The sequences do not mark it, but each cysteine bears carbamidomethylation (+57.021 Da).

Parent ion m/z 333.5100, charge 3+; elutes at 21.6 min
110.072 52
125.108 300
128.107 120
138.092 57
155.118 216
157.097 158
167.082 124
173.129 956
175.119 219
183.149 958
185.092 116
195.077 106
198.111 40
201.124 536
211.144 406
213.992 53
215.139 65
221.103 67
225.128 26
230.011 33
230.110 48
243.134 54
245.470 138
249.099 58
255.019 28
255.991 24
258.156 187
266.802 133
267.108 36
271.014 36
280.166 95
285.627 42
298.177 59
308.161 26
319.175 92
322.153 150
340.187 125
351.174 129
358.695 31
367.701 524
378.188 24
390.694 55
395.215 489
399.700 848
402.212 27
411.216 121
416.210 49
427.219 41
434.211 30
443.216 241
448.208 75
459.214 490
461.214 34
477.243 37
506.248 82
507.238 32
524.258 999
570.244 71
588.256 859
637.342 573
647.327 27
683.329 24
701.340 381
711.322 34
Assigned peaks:
175.119	y1
322.153	y2
459.214	y3
230.110	y3^2+
588.256	y4
701.340	y5
351.174	y5^2+
399.700	y6^2+
266.802	y6^3+
443.216	y7^2+
201.124	b2
298.177	b3
258.156	y2-CH4SO
395.215	y3-CH4SO
198.111	y3-CH4SO^2+
524.258	y4-CH4SO
570.244	y4-H2O
285.627	y4-H2O^2+
637.342	y5-CH4SO
683.329	y5-H2O
319.175	y5-CH4SO^2+
367.701	y6-CH4SO^2+
390.694	y6-H2O^2+
411.216	y7-CH4SO^2+
434.211	y7-H2O^2+
280.166	b3-H2O
173.129	a2
157.097	internal SP-CO
167.082	internal SP-H2O
183.149	internal PL-CO
185.092	internal SP
211.144	internal PL
215.139	internal LE-CO
243.134	internal LE
249.099	internal EH-H2O
267.108	internal EH
340.187	internal PLE
427.219	internal SPLE
477.243	internal PLEH
110.072	H immonium
Peptide candidates: {"LSPLEHM(ox)R": "90%"}
Calculated monoisotopic mass: 997.5015 Da | Precursor mass error: +6.7 ppm | Protein: Rho GTPase-activating protein 44 (ARHGAP44, Q17R89) | Location: 792-799 | Order not fixed by the main ion series: none

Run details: Sample origin: Homo sapiens. Proteins were subjected to digestion with trypsin. Fragmentation = HCD.